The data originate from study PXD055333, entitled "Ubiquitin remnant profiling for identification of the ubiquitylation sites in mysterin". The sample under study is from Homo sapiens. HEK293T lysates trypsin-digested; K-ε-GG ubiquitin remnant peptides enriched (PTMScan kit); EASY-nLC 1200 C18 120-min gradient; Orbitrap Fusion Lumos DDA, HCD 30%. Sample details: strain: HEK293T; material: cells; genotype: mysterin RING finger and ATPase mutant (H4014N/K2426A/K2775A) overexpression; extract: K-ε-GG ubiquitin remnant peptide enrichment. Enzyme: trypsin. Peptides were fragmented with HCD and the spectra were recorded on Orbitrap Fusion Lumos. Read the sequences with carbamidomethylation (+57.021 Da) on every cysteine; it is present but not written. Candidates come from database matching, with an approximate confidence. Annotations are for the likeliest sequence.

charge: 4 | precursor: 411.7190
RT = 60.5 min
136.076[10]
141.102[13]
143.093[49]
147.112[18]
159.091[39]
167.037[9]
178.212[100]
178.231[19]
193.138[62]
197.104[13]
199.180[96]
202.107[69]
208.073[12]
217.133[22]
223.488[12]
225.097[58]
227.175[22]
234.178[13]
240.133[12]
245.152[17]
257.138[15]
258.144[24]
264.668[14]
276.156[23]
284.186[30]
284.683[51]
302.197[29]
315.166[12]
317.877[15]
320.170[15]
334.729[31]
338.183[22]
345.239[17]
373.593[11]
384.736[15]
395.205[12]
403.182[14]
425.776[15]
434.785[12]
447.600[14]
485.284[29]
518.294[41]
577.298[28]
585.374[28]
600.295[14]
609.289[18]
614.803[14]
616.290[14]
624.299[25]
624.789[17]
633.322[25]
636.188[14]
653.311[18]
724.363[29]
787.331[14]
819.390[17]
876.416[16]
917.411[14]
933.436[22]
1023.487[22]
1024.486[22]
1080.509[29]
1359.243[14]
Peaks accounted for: y1+ = 147.11, imm. W = 159.09, a2+ = 199.18, b2+ = 227.18, y2-H2O+ = 258.14, y2+ = 276.16, internal LSH-H2O = 320.17, internal LSH = 338.18, y3+ = 518.29, y8++ = 609.29, y4-NH3+ = 616.29, y4+ = 633.32, y5+ = 819.39, y6+ = 933.44, y7+ = 1080.51
Best match: ILLSHFNWDK[GG]EK (confidence 0.99)
PTMs: a diglycine remnant of ubiquitin on K10
Molecular formula: C76H114N20O21
Calculated monoisotopic mass: 1642.8467 Da
Precursor mass error: +0.1 ppm
Explained intensity: 28%
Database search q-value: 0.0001
Protein's organism: Homo sapiens
Precursor neutral mass: 1642.847 Da